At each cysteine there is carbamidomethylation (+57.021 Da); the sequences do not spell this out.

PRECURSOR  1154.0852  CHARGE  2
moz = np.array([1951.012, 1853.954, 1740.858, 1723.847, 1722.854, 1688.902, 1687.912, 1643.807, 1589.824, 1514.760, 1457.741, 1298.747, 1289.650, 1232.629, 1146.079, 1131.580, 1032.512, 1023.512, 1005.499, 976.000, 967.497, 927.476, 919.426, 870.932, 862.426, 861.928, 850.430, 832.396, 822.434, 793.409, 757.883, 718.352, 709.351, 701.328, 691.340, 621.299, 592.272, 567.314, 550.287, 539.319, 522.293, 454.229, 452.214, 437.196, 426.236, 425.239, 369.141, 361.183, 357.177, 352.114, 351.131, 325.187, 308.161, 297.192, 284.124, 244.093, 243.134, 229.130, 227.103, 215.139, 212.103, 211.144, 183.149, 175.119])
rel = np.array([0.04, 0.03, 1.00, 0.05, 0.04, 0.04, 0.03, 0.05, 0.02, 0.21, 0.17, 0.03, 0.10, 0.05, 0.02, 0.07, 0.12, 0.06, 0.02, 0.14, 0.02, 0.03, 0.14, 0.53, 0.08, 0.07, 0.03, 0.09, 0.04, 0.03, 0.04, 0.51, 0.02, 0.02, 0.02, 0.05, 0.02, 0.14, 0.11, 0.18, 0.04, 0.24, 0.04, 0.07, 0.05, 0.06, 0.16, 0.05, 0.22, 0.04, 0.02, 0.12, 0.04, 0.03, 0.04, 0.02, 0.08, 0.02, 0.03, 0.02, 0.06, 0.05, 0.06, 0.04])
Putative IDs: {"LENPLPEGPAGTVLSNPPYGER": 0.99}
Chemical formula: C102H159N27O34
Bonds covered: 17 of 21
Organism: Photorhabdus laumondii
Annotated peaks: 175.119: y1, 183.149: PL-CO internal, 211.144: PL internal, 212.103: NP internal, 215.139: a2, 227.103: PE internal, 243.134: b2, 244.093: EN internal, 284.124: PEG internal, 325.187: NPL internal, 357.177: b3, 361.183: y3, 426.236: a4, 452.214: PEGPA internal, 454.229: b4, 539.319: a5, 550.287: b5-NH3, 567.314: b5, 621.299: y5, 701.328: y6-NH3, 718.352: y6, 757.883: y15++, 793.409: b7, 822.434: a8, 832.396: y7, 850.430: b8, 861.928: y17-H2O++, 862.426: y17-NH3++, 870.932: y17++, 919.426: y8, 927.476: y18++, 976.000: y19++, 1032.512: y9, 1131.580: y10, 1232.629: y11, 1289.650: y12, 1457.741: y14, 1514.760: y15, 1589.824: b16, 1643.807: y16, 1722.854: y17-H2O, 1723.847: y17-H2O 13C, 1740.858: y17, 1853.954: y18

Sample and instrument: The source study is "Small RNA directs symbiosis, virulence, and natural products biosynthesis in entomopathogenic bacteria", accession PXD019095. Sample species: Photorhabdus laumondii. Proteins were cut into peptides with trypsin. What were the spectra measured on? Q Exactive.